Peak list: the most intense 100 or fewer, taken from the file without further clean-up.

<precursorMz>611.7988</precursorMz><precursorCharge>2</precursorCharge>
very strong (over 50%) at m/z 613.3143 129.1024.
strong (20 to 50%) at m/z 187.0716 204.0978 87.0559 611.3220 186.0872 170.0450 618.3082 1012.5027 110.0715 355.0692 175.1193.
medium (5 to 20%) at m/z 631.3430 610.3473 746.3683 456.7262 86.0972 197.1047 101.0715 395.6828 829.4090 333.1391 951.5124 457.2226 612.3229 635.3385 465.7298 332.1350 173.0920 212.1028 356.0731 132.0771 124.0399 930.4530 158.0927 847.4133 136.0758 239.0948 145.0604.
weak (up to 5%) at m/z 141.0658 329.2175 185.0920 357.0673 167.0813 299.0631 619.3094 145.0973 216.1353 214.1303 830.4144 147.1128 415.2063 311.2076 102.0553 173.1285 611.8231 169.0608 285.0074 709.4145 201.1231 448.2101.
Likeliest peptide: KSISSDQTTANA 99%
Molecular formula: C48H83N15O22
Calculated monoisotopic mass: 1221.5837 Da
Share of listed intensity explained: 32%
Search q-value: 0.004
Peptide ends: one end was not made by the enzyme
Labelled peaks: 187.0716 = y2-NH3; 204.0978 = y2; 87.0559 = immonium N; 186.0872 = y2-H2O; 618.3082 = b6; 746.3683 = b7; 86.0972 = immonium L/I; 101.0715 = immonium Q; 829.4090 = b8-H2O; 465.7298 = b9-H2O++; 930.4530 = b9-H2O; 847.4133 = b8; 329.2175 = b3; 619.3094 = b6 iso1; 216.1353 = b2; 830.4144 = b8-H2O iso1; 415.2063 = b8-H2O++; 311.2076 = b3-H2O

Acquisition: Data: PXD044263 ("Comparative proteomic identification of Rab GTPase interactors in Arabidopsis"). Material from Arabidopsis thaliana was analysed. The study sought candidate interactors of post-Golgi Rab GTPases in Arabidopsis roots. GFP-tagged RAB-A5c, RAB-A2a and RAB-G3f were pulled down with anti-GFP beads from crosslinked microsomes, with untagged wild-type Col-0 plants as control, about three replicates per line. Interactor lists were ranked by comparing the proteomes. Sample details: strain: Col-0; material: roots; treatment: naphthyl acetic acid; dose: 5 µM; time: 3 days after treatment (17 days growth); medium: 0.3x Murashige and Skoog, 1% sucrose, liquid; extract: anti-GFP co-immunoprecipitation of crosslinked microsomes. Proteins were subjected to digestion with trypsin. Instrument | Q Exactive.